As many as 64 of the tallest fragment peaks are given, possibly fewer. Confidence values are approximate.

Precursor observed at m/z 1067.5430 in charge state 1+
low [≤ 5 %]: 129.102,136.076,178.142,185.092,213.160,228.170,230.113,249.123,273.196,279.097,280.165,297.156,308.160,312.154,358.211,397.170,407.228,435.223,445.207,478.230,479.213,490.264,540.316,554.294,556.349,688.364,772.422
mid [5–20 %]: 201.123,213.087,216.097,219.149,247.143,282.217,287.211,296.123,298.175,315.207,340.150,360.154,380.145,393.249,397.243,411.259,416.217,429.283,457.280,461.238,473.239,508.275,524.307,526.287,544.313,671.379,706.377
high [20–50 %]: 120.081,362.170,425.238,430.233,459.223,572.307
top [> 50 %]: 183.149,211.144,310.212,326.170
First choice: FVDPLVTNY [0.99]
Calculated mass: 1066.5335 Da | Bond coverage: 6 of 8 | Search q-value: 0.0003 | Source protein: tRNA dimethylallyltransferase (TRIT1, Q9H3H1) | Species: Homo sapiens | Residues the ladder does not order: F1-V2, N8-Y9
Identified fragments: 326.170 is int DPL, 310.212 is int PLV, 362.170 is b3, 572.307 is b5, 425.238 is int VDPL, 120.081 is imm. F, 459.223 is b4, 544.313 is a5, 219.149 is a2, 671.379 is b6, 247.143 is b2, 411.259 is int PLVT, 296.123 is y2, 706.377 is y6, 312.154 is int VDP, 397.170 is y3, 136.076 is imm. Y, 479.213 is y4-NH3, 688.364 is y6-H2O, 478.230 is y4-H2O, 554.294 is b5-H2O, 772.422 is b7

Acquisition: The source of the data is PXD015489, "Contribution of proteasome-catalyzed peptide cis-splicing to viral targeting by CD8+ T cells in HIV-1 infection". Sample origin: Homo sapiens. Experimental condition: strain: C8166; material: T cell line cells; treatment: uninfected; extract: HLA class I-bound peptides (W6/32 immunoprecipitation). No digest: the peptides were measured without adding a protease. Instrument = Orbitrap Fusion Lumos.